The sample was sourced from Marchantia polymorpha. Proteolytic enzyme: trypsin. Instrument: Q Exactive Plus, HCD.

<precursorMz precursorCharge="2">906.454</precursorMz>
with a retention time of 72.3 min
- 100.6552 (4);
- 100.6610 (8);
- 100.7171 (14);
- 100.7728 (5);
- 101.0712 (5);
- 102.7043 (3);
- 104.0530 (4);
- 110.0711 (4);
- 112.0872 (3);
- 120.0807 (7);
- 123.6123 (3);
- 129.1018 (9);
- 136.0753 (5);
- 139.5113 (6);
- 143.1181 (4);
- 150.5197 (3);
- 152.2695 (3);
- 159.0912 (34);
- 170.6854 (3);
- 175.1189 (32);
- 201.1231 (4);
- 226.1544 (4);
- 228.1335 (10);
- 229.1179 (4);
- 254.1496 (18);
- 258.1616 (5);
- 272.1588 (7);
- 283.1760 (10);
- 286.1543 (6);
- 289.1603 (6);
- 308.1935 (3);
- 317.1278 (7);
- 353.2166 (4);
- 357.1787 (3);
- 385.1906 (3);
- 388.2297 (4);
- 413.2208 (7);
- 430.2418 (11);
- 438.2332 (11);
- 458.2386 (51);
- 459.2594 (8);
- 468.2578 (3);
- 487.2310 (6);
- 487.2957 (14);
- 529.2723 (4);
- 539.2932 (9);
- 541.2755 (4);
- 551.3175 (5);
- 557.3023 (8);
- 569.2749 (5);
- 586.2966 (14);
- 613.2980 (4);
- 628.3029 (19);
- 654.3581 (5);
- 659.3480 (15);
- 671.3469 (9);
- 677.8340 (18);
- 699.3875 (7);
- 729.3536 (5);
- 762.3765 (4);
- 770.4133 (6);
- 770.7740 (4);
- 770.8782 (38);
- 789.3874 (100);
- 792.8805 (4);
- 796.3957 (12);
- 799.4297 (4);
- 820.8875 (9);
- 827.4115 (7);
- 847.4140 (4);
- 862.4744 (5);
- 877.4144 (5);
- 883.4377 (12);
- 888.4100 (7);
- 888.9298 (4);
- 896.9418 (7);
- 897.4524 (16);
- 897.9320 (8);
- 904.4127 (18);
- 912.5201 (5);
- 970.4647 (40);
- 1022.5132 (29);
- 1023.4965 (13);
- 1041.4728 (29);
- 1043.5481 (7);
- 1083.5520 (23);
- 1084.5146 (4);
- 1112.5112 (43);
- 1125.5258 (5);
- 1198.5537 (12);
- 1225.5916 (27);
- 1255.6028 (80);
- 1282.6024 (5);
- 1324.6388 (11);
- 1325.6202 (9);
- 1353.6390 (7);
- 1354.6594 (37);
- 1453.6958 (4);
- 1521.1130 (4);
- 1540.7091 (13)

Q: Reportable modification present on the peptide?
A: No, none.

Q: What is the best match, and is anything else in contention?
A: ASIWVGDISSHGDVVNR
P(correct): 99%

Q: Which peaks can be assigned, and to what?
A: 110.07 immonium H | 112.09 immonium R-NH3 | 159.09 immonium W | 175.12 y1 | 201.12 int SI | 229.12 int DI | 254.15 b3-H2O | 258.16 int WV-CO | 272.16 b3 | 286.15 int WV | 289.16 y2 | 388.23 y3 | 430.24 a4 | 458.24 b4 | 487.30 y4 | 539.29 b5-H2O | 557.30 b5 | 628.30 y12²⁺ | 659.35 y6 | 677.83 y13²⁺ | 729.35 b7 | 762.38 b15²⁺ | 770.88 y14²⁺ | 796.40 y7 | 827.41 y15²⁺ | 883.44 y8 | 897.45 prec-H2O²⁺ | 897.93 prec-NH3²⁺ | 970.46 y9 | 1083.55 y10 | 1255.60 y12 | 1325.62 b13 | 1354.66 y13
Probable second peptide in the scan: GLGMQVIAHDPYAPADR [z=2] - 228.13 b3 | 487.23 b5 | 529.27 y5 | 586.30 b6 | 699.39 b7 | 789.39 y7 | 904.41 y8 | 1041.47 y9 | 1112.51 y10 | 1225.59 y11